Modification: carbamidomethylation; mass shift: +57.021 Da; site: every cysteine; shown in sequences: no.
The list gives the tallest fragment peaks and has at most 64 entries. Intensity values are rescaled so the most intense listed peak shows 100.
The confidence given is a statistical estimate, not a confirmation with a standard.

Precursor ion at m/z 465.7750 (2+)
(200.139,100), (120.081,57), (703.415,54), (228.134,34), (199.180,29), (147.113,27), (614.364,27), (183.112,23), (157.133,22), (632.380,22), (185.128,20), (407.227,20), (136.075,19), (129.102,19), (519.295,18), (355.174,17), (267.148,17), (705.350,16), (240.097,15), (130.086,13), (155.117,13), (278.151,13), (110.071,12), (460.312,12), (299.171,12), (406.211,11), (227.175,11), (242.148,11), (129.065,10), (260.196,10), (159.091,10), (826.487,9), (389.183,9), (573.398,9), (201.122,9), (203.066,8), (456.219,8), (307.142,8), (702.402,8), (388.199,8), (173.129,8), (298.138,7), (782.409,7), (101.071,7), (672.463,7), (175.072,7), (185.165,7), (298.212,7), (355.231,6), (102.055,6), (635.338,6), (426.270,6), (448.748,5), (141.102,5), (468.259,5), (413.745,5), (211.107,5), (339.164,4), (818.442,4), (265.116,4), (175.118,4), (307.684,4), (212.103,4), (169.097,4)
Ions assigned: y1 at 147.113, y2 at 278.151, y3 at 406.211, y4 at 519.295, y5 at 632.380, y6 at 703.415, b2 at 228.134, b3 at 299.171, y1-H2O at 129.102, y1-NH3 at 130.086, y3-H2O at 388.199, y3-NH3 at 389.183, b2-NH3 at 211.107, a2 at 200.139, internal LAL at 298.212, internal LLQ at 355.231, internal ALLQ at 426.270, immonium Q at 101.071
Interpretation: NLALLQMK
Certainty: 99%
Mods: none; Mass error: -1.5 ppm; Share of listed intensity explained: 41%; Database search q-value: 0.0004; Neutral mass: 929.535 Da

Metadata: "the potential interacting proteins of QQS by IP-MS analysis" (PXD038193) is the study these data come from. Sample from Arabidopsis thaliana. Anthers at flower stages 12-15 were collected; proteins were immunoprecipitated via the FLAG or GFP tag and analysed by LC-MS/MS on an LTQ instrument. Sample conditions: material: anthers; time: flower stage 12-15; genotype: wild type; extract: anti-FLAG immunoprecipitation. Digest: trypsin. How were the spectra acquired? On LTQ, using HCD.